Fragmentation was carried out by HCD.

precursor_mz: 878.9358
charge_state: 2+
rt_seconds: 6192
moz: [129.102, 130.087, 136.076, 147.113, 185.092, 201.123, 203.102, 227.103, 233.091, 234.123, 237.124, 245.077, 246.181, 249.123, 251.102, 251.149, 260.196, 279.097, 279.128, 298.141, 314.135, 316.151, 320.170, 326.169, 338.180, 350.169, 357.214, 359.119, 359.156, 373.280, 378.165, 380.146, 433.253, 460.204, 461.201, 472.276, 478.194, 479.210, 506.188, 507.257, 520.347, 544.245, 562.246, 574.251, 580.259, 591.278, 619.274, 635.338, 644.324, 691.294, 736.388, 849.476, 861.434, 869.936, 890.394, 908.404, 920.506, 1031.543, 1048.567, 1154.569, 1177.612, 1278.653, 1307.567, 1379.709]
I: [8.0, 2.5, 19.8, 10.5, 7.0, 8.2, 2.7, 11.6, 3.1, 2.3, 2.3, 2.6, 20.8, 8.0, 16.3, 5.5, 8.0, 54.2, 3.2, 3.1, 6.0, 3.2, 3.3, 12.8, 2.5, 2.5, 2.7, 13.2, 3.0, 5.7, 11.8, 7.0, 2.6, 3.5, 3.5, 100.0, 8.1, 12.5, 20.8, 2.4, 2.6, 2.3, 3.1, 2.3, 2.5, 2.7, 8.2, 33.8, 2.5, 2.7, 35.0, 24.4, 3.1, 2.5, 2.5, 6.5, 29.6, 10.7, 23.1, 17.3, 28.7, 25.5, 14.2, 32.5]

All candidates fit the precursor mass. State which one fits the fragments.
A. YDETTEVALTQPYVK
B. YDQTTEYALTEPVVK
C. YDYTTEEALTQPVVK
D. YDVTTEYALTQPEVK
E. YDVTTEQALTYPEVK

The peptide is YDVTTEQALTYPEVK (E).

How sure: secure
Peak assignments: y1 (147.113), y2 (246.181), y4 (472.276), y5 (635.338), y6 (736.388), y7 (849.476), y8 (920.506), y9 (1048.567), y10 (1177.612), y11 (1278.653), y12 (1379.709), b2 (279.097), b3 (378.165), b4 (479.210), b5 (580.259), b8 (908.404), y1-18 (129.102), y1-17 (130.087), y3-18 (357.214), y9-17 (1031.543), b4-18 (461.201), b5-18 (562.246), b6-18 (691.294), b8-18 (890.394), a2 (251.102), a3 (350.169), precursor-18(2+) (869.936), int. TT-18 (185.092), int. VT (201.123), int. TT (203.102), int. PE (227.103), int. DVT-18 (298.141), int. DVT (316.151), int. PEV (326.169), int. TEQ (359.156), int. TTEQ (460.204), immonium Y (136.076)